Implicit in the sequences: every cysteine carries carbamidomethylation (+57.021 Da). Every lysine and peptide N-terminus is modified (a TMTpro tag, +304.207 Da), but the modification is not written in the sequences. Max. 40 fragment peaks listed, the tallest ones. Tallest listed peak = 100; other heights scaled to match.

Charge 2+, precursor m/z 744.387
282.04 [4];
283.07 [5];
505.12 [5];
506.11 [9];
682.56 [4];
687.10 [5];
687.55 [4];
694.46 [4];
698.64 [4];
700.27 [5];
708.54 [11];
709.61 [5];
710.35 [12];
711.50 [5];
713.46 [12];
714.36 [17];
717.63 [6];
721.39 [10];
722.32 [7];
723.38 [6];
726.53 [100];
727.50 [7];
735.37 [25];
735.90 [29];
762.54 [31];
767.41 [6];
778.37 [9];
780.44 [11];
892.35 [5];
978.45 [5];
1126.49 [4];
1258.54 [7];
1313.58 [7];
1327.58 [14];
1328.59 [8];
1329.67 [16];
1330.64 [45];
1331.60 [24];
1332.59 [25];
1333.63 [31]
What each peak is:
mz,ion
721.39,y7
778.37,y8
892.35,y9
1126.49,y11
710.35,b4
767.41,b5
978.45,b8
1313.58,b11
735.37,precursor-H2O++
711.50,b4 isotope
What it could be:
#1 GSFNGPGGPHTR: 99%
Elemental formula: C58[13C]7H99N19[15N]2O19; Calculated monoisotopic mass: 1486.7602 Da; Share of listed intensity explained: 16%; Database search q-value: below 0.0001; Source protein: Peptidase M6-like domain-containing protein (KY5_8028c, A0A291QND1); Location: 350-361; Measured neutral mass: 1486.759 Da; Order not fixed by the main ion series: S2-F3, P6-G8, P9-T11

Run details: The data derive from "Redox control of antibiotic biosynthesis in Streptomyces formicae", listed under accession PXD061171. The sample was taken from Streptomyces formicae. The enzyme used for digestion was trypsin. Instrument: Orbitrap Eclipse, CID. Fragment masses are of low resolution, good to about 0.5 m/z.